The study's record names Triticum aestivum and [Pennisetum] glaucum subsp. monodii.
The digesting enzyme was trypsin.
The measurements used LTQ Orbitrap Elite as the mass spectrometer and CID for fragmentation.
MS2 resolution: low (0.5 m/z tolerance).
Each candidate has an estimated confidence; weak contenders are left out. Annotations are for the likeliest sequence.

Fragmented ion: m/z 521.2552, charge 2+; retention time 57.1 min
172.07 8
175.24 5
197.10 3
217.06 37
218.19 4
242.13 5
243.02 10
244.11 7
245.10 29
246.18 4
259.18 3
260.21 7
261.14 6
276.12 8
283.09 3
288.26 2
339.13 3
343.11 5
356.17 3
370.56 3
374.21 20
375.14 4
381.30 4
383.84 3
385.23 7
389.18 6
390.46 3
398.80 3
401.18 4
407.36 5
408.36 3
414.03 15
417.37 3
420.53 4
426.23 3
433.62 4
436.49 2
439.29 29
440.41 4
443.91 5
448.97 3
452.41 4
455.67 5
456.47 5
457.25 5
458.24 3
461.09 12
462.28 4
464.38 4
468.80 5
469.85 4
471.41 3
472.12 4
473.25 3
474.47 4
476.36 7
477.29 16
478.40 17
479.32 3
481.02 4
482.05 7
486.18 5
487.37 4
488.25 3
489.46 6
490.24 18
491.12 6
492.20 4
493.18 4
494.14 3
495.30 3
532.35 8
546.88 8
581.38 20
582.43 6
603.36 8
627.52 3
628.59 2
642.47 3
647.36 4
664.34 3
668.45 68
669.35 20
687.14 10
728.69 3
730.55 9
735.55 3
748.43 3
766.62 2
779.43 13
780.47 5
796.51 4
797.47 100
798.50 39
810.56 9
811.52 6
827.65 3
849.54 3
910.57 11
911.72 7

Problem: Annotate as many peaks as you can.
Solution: 175.24 = y1 | 276.12 = y2 | 439.29 = y3 | 581.38 = y5 | 668.45 = y6 | 797.47 = y7 | 910.57 = y8 | 245.10 = b2 | 374.21 = b3 | 532.35 = b5 | 603.36 = b6 | 259.18 = y2-NH3 | 779.43 = y7-H2O | 748.43 = b7-H2O | 849.54 = b8-H2O | 217.06 = a2 | 375.14 = b3 13C | 440.41 = y3 13C | 582.43 = y5 13C | 669.35 = y6 13C | 798.50 = y7 13C | 911.72 = y8 13C

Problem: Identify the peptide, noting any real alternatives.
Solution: MLESAAYTR
P(correct): 0.99
Runners-up: none

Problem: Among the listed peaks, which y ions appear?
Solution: y1, y2, y3, y5, y6, y7 and y8.

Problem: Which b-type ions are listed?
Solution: b2, b3, b5 and b6.

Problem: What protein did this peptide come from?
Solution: Uncharacterized protein (LOC123159576, A0A3B6SBS4, Triticum aestivum), residues 7 to 15.

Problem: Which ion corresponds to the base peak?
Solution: m/z 797.47 is due to y7, that is, the last 7 residues (ESAAYTR), charge 1+.